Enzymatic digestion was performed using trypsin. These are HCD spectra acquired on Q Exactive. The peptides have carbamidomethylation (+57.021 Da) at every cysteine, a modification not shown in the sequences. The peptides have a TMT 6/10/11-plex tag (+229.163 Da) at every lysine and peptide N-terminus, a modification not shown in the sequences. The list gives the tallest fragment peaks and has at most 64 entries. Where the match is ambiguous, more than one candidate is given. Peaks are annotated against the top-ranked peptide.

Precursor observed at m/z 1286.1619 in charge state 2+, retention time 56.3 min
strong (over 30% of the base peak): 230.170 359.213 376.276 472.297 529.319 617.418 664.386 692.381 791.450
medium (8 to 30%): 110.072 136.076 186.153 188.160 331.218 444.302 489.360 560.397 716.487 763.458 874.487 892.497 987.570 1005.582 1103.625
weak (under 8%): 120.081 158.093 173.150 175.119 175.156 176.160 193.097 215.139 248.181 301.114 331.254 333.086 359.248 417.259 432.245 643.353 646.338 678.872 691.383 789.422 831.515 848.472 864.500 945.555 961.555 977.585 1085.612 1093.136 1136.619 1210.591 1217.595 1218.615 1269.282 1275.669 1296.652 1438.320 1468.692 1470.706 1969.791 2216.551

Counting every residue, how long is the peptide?
The peptide has 20 residues.

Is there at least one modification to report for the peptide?
No.

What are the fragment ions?
376.276 y(1), 489.360 y(2), 560.397 y(3), 617.418 y(4), 716.487 y(5), 831.515 y(6), 945.555 y(7), 1103.625 y(9), 1275.669 y(11), 359.213 b(1), 472.297 b(2), 529.319 b(3), 692.381 b(4), 791.450 b(5), 892.497 b(6), 1005.582 b(7), 1136.619 b(8), 1296.652 b(9), 1468.692 b(11), 359.248 y(1)-NH3, 1085.612 y(9)-H2O, 874.487 b(6)-H2O, 987.570 b(7)-H2O, 331.218 a(1), 444.302 a(2), 664.386 a(4), 763.458 a(5), 864.500 a(6), 977.585 a(7), 215.139 internal TL, 333.086 internal CGD, 136.076 immonium Y, 230.170 whole tag

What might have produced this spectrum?
#1 ELGYVTLMCGDGTNDVGALK (high, 99%)

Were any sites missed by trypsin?
Missed cleavages: none.

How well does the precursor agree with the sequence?
m/z (calc) = 1286.1636; error = -1.3 ppm.

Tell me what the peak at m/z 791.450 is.
Identity of m/z 791.450: b(5) - the first 5 residues (ELGYV), charge 1+.

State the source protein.
Endoplasmic reticulum transmembrane helix translocase (Atp13a1, Q9EPE9), residues 851 to 870 (shared; other genes: 1).